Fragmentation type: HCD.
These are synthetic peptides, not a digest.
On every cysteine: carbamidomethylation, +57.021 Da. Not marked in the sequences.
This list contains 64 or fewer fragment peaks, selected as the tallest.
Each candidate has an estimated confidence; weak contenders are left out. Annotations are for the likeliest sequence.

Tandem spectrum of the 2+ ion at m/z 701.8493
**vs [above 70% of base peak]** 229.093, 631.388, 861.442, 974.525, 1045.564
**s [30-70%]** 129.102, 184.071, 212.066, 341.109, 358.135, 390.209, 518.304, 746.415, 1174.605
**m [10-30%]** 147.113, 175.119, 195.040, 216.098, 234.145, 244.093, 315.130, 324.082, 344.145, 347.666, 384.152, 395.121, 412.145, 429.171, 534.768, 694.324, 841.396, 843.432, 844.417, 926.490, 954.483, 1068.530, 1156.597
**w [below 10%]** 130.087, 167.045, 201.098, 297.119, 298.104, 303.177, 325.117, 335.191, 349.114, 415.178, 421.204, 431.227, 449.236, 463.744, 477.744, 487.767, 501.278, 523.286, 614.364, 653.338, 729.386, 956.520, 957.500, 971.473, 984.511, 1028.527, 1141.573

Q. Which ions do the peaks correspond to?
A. 175.119 is y1 +R, 303.177 is y2 +Q, 390.209 is y3 +S, 518.304 is y4 +K, 631.388 is y5 +L, 746.415 is y6 +D, 861.442 is y7 +D, 431.227 is y7++, 974.525 is y8 +L, 487.767 is y8++, 1045.564 is y9 +A, 523.286 is y9++, 1174.605 is y10 +E, 229.093 is b2 +NN, 358.135 is b3 +E, 429.171 is b4 +A, 501.278 is y4-NH3, 614.364 is y5-NH3, 729.386 is y6-NH3, 843.432 is y7-H2O, 844.417 is y7-NH3, 956.520 is y8-H2O, 957.500 is y8-NH3, 1156.597 is y10-H2O, 212.066 is b2-NH3, 341.109 is b3-NH3, 412.145 is b4-NH3, 201.098 is a2, 216.098 is internal SQ, 244.093 is internal NE, 297.119 is internal NEA-H2O, 315.130 is internal NEA, 344.145 is internal LDD

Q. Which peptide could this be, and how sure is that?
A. NNEALDDLKSQR
Match confidence: secure

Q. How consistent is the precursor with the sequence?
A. m/z calculated: 701.8497. Resulting error: -0.6 ppm.

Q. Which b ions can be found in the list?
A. b2, b3 and b4.